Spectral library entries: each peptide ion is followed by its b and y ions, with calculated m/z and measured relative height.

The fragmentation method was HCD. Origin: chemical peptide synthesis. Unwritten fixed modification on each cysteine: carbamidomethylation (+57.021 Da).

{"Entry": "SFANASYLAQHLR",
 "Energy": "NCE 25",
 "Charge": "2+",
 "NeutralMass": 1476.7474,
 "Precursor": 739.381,
 "ions": [[175.119, 230, "y1"], [235.108, 569, "b2"], [288.203, 210, "y2"], [306.145, 290, "b3"], [420.188, 210, "b4"], [425.262, 370, "y3"], [450.756, 20, "y7++"], [491.225, 380, "b5"], [494.272, 70, "y8++"], [529.791, 100, "y9++"], [553.320, 390, "y4"], [578.257, 90, "b6"], [586.812, 509, "y10++"], [622.331, 979, "y11++"], [624.358, 769, "y5"], [652.325, 90, "b12++"], [695.865, 120, "y12++"], [737.442, 699, "y6"], [741.320, 70, "b7"], [854.404, 70, "b8"], [900.505, 539, "y7"], [925.441, 50, "b9"], [987.537, 999, "y8"], [1053.500, 60, "b10"], [1058.574, 400, "y9"], [1172.617, 270, "y10"], [1190.559, 70, "b11"], [1243.654, 200, "y11"], [1303.643, 80, "b12"]]}

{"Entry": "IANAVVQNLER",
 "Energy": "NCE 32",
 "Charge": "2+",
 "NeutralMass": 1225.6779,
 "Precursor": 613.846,
 "ions": [[175.119, 80, "y1"], [185.128, 180, "b2"], [299.171, 240, "b3"], [304.162, 40, "y2"], [370.208, 190, "b4"], [379.711, 10, "y6++"], [417.246, 20, "y3"], [469.277, 60, "b5"], [531.289, 110, "y4"], [659.347, 320, "y5"], [758.416, 999, "y6"], [857.484, 529, "y7"], [928.521, 250, "y8"], [1042.564, 320, "y9"], [1113.601, 140, "y10"]]}

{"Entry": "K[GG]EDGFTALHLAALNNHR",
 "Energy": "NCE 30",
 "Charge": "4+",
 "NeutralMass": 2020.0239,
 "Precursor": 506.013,
 "ions": [[156.593, 80, "y2++"], [175.119, 350, "y1"], [213.614, 70, "y3++"], [270.635, 80, "y4++"], [312.178, 230, "y2"], [327.178, 180, "y5++"], [349.193, 470, "y9+++"], [362.696, 150, "y6++"], [372.188, 160, "b2"], [386.888, 160, "y10+++"], [398.215, 230, "y7++"], [410.567, 80, "y11+++"], [426.221, 500, "y3"], [444.249, 180, "y12+++"], [454.757, 420, "y8++"], [523.286, 999, "y9++"], [540.264, 839, "y4"], [544.236, 140, "b4"], [550.622, 360, "y15+++"], [557.270, 280, "b9++"], [579.828, 410, "y10++"], [613.812, 200, "b10++"], [615.347, 500, "y11++"], [649.330, 400, "b11++"], [653.348, 290, "y5"], [665.871, 999, "y12++"], [684.849, 500, "b12++"], [691.305, 250, "b5"], [724.385, 410, "y6"], [739.405, 200, "y13++"], [741.391, 140, "b13++"], [767.916, 190, "y14++"], [792.352, 80, "b6"], [795.422, 769, "y7"], [825.429, 260, "y15++"], [855.434, 70, "b15++"], [863.389, 250, "b7"], [908.506, 420, "y8"], [976.473, 180, "b8"], [1045.565, 90, "y9"]]}

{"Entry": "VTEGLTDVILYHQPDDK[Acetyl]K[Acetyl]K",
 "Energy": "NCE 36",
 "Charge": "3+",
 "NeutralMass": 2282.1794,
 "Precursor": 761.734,
 "ions": [[147.113, 110, "y1"], [201.123, 240, "b2"], [317.218, 290, "y2"], [330.166, 50, "b3"], [387.187, 110, "b4"], [487.324, 190, "y3"], [540.278, 80, "y8++"], [602.351, 190, "y4"], [621.809, 50, "y9++"], [678.351, 50, "y10++"], [716.346, 20, "b7"], [717.378, 70, "y5"], [734.893, 60, "y11++"], [735.385, 30, "b13++"], [784.428, 60, "y12++"], [814.430, 999, "y6"], [841.941, 20, "y13++"], [892.465, 90, "y14++"], [942.489, 70, "y7"], [977.518, 20, "y16++"], [1079.548, 330, "y8"], [1242.611, 200, "y9"], [1355.695, 170, "y10"], [1468.779, 80, "y11"], [1469.763, 30, "b13"]]}